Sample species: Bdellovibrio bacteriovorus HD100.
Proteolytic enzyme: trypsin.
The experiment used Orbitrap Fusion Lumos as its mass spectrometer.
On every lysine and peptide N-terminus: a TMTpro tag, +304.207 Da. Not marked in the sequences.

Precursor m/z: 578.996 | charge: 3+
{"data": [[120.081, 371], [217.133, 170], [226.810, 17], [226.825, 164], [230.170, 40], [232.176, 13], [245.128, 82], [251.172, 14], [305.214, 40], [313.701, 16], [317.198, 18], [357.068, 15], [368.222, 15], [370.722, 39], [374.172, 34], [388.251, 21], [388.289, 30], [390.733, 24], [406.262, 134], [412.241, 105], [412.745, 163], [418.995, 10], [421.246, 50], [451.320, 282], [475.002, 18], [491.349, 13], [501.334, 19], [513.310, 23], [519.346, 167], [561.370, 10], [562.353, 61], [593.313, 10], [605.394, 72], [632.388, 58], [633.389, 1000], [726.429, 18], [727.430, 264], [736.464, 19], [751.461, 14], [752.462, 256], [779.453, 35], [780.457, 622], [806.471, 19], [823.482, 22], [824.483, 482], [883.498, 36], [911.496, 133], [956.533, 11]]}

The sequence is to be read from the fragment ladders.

The precursor ion (m/z 578.996, charge 3+) has a neutral mass of 1733.966 Da.

y series, C-terminal residue first, counted from water plus a proton (19.018):
y1 451.320: +432.302 = K(+304.21)
y3 727.430: +276.110 = maybe E + F; order not shown
y4 824.483: +97.053 = P
Subtracting the last y ion from MH+: 910.49 = a gap, left open

Starting from a proton (1.007), the b series reads from the N-terminus:
b1 406.262: +405.255 = T with the terminal +304.21
b2 519.346: +113.084 = L/I
b3 633.389: +114.043 = N
b4 780.457: +147.068 = F
b5 911.496: +131.039 = M

These singly charged ions give only part of the sequence: TLNFMP<276.110>K. Leu and Ile weigh the same, so both are written L.

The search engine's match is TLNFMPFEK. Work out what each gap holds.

- FE: calculated 276.111, observed 276.110
Calculated mass 1733.967 Da; observed 1733.966 Da.

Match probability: 0.99
Annotated peaks: b3 (633.389) | b4 (780.457) | y4 (824.483) | imm F (120.081) | y1 (451.320) | y3 (727.430) | a4 (752.462) | int(PF-28) (217.133) | b2 (519.346) | y4^2 (412.745) | b1 (406.262) | b5 (911.496) | int(PF) (245.128) | a3 (605.394) | y2-18 (562.353) | whole tag (305.214) | a5 (883.498) | int(PFE) (374.172) | y4-18 (806.471) | b2-18 (501.334) | a2 (491.349)